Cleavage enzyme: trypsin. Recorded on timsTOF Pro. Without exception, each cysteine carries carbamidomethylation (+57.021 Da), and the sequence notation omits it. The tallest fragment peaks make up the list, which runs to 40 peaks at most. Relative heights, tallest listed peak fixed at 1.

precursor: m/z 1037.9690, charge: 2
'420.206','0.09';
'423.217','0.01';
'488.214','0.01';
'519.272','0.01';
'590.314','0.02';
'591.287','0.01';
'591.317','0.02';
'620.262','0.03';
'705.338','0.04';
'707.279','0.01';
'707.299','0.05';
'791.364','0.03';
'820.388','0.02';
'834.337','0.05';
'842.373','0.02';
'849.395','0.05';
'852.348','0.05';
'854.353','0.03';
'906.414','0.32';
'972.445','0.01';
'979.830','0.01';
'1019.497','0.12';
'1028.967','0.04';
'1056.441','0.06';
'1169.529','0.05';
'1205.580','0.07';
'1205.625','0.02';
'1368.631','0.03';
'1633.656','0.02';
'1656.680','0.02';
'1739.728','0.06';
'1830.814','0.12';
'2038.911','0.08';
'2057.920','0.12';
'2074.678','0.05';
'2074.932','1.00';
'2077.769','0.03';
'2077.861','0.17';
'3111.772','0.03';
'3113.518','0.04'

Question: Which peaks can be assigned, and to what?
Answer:
420.21,y4
519.27,y5
590.31,y6
705.34,y7
849.40,y9
906.41,y10
1019.50,y11
1205.58,y12
1368.63,y13
1830.81,y18
972.45,y19++
620.26,b6
707.30,b7
1056.44,b9
1169.53,b10
488.21,b5-H2O
852.35,b8-H2O
1028.97,precursor-H2O++
2074.93,precursor

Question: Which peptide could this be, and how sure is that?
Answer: MISSSNSYWIGGSDAVSEGK
Estimated confidence: high

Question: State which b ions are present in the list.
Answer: b6, b7, b9 and b10.

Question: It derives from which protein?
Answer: Galactose-specific lectin nattectin (LOC113075022, A0A6P6N554, Carassius auratus), residues 74 to 93 (shared; other genes: 1).

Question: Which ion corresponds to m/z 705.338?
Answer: The signal at m/z 705.338 is annotated y7: the last 7 residues (DAVSEGK), charge 1+.

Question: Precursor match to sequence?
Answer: With a calculated m/z of 1037.9729, the error comes to -3.8 ppm.